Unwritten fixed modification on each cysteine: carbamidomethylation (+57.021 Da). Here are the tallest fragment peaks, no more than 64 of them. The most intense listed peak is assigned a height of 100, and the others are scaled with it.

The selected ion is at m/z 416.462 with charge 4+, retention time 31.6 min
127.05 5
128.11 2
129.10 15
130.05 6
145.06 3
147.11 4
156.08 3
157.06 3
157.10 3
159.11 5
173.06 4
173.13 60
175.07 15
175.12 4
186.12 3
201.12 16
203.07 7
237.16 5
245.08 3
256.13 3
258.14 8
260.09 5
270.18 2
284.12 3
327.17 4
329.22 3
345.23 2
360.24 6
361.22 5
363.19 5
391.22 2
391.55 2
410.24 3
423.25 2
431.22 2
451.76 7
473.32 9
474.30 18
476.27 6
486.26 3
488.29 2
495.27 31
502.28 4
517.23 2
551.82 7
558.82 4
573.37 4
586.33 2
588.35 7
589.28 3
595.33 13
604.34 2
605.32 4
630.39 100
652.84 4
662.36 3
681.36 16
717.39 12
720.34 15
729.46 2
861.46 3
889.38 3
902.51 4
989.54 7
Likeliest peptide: DSVGDSLSGKEDLGRK
Probability: 99%
Mods: none; Share of listed intensity explained: 37%; Bonds covered: 13 of 15; Protein match: MAX gene-associated protein (MGA, Q8IWI9); Taxon: Homo sapiens; Measured neutral mass: 1661.819 Da
Fragment ions: 129.10 is y1-H2O, 147.11 is y1, 175.07 is a2, 203.07 is b2, 237.16 is y4++, 258.14 is int(LSG), 260.09 is int(GDS), 284.12 is b3-H2O, 360.24 is y3, 423.25 is y7++, 451.76 is y8++, 473.32 is y4, 486.26 is int(KEDL), 495.27 is y9++, 551.82 is y10++, 586.33 is y11-H2O++, 588.35 is y5, 595.33 is y11++, 652.84 is y12++, 681.36 is y13++, 717.39 is y6, 902.51 is y8, 989.54 is y9

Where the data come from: The sample under study is from Homo sapiens. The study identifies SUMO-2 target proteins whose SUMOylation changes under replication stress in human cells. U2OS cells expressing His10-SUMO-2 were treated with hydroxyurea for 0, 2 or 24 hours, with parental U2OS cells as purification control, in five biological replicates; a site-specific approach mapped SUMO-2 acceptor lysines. Recorded for this sample: strain: U2OS; treatment: hydroxyurea; time: 2 h; extract: His10-SUMO-2 conjugate purification (denaturing). The peptides result from digestion with trypsin. Ions fragmented via HCD.